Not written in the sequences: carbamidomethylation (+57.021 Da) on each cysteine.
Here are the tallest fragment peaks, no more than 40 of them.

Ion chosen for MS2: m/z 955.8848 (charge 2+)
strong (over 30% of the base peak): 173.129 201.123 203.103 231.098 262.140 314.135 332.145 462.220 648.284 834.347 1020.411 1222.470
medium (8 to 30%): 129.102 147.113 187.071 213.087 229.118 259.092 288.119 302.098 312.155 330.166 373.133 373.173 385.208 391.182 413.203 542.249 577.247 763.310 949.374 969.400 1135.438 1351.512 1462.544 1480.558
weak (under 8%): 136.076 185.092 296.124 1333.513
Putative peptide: TETVEESDADADAEDKAD, 98%
Mods: none
Matched intensity: 84%
Cleavages seen: 12 of 17
Termini: one end was not made by the enzyme
Order not fixed by the main ion series: T1-E2, E14-D18
Peak annotations:
173.129 int TV-CO
187.071 y2-H2O
201.123 int TV
203.103 a2
213.087 b2-H2O
229.118 int VE
231.098 b2
259.092 int EE
302.098 int DAD
312.155 int ETV-H2O
314.135 b3-H2O
330.166 int ETV
332.145 b3
373.133 int DADA
373.173 int EDK
413.203 b4-H2O
542.249 b5-H2O
577.247 y5
648.284 y6
763.310 y7
834.347 y8
949.374 y9
1020.411 y10
1135.438 y11
1222.470 y12
1333.513 y13-H2O
1351.512 y13
1462.544 y14-H2O
1480.558 y14

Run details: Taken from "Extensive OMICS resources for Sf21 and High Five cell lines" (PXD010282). The study's record names Spodoptera frugiperda and Trichoplusia ni. Sample details: strain: Sf21; material: cells; extract: tryptic peptides, high pH reversed-phase prefractionated; method: MaxQuant Andromeda peak list, HCD FTMS. Proteins were subjected to digestion with trypsin. Multiply charged fragments may be listed at their singly charged m/z, since the data were charge-deconvoluted.